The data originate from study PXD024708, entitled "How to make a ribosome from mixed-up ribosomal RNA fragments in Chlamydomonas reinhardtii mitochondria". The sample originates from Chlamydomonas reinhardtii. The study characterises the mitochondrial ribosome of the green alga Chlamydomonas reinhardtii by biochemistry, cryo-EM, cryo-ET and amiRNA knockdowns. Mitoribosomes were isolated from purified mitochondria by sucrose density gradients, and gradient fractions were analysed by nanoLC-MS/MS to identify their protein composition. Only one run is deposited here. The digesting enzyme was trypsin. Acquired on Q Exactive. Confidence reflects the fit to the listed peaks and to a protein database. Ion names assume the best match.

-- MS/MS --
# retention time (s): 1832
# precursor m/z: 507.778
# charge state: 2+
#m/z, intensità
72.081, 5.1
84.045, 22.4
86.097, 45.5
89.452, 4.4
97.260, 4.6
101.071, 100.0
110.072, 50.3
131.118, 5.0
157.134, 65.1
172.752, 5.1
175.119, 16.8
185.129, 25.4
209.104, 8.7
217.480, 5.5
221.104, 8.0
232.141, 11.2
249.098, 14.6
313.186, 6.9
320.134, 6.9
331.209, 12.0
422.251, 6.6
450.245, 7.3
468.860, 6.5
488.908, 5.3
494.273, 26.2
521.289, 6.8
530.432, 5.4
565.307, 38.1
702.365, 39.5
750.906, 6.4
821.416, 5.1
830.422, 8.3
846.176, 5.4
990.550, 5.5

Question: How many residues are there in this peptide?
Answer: Residue count: 9.

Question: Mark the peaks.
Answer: 175.12 [y1 +R], 232.14 [y2 +G], 331.21 [y3 +V], 494.27 [y4 +Y], 565.31 [y5 +A], 702.37 [y6 +H], 830.42 [y7 +Q], 185.13 [b2 +AL], 313.19 [b3 +Q], 450.25 [b4 +H], 521.29 [b5 +A], 157.13 [a2], 422.25 [a4], 209.10 [int(HA)], 72.08 [imm V], 84.05 [imm Q-NH3], 86.10 [imm L/I], 101.07 [imm Q], 110.07 [imm H]

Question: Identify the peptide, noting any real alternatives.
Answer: ALQHAYVGR
Confidence in the match: 99%